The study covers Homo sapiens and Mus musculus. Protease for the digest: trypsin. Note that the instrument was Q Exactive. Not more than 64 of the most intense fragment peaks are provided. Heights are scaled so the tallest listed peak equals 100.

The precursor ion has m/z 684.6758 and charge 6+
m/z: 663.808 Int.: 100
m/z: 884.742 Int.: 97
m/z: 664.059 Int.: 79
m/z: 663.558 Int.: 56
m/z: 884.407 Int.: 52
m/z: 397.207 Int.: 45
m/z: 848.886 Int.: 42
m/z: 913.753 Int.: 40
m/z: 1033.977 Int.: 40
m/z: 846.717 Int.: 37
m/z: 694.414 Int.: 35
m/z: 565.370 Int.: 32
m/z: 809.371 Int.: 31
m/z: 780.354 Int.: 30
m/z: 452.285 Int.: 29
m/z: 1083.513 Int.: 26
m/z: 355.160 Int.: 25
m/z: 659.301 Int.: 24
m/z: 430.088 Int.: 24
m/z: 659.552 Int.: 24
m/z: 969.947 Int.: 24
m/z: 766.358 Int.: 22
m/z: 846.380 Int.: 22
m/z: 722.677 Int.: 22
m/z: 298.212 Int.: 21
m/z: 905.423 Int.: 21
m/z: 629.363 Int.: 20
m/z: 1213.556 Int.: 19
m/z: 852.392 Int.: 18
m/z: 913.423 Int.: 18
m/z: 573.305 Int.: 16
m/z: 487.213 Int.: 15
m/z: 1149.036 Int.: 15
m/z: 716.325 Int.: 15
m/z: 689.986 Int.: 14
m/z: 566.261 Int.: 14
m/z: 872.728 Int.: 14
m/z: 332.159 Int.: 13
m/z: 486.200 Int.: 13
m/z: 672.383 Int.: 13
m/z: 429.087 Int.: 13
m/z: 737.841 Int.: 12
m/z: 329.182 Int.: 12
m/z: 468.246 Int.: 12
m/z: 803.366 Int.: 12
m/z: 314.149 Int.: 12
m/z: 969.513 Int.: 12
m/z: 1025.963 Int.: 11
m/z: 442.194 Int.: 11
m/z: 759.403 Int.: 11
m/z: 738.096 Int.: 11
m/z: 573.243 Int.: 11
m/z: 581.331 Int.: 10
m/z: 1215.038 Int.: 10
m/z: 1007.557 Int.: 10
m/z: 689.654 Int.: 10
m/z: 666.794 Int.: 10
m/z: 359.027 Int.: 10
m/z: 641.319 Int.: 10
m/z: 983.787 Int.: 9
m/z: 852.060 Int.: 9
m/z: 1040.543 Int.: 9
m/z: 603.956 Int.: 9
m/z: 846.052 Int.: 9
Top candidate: ILAPGIEPFSLQVSPQEMVQEIHQVLMDREDTC[Carbamidomethyl]HR
Estimated confidence: firm
Molecular formula: C177H284N50O56S3; Theoretical neutral mass: 4102.0074 Da; Share of listed intensity explained: 60%; Neutral mass: 4102.011 Da; Order not fixed by the main ion series: I1-A3, P4-G5, P8-V13, L26-D28, R29-R35
Fragment assignments:
298.212  b3
314.149  PFS-18 internal
329.182  SLQ internal
332.159  PFS internal
355.160  PQE internal
397.207  PGIE internal
442.194  SPQE internal
452.285  b5
486.200  PQEM internal
487.213  y7^2
565.370  b6
566.261  y13^3
573.305  PFSLQ internal
603.956  y14^3
666.794  y10^2
689.654  y16^3
689.986  y16^3 isotope
694.414  b7
716.325  y11^2
722.677  y17^3
766.358  y18^3
780.354  y12^2
809.371  y19^3
848.886  y13^2
852.060  y20^3
852.392  y20^3 isotope
884.407  y21^3
884.742  y21^3 isotope
905.423  y14^2
913.423  y22^3
913.753  y22^3 isotope
969.947  y15^2
1007.557  b10-18
1033.977  y16^2
1083.513  y17^2
1149.036  y18^2
1213.556  y19^2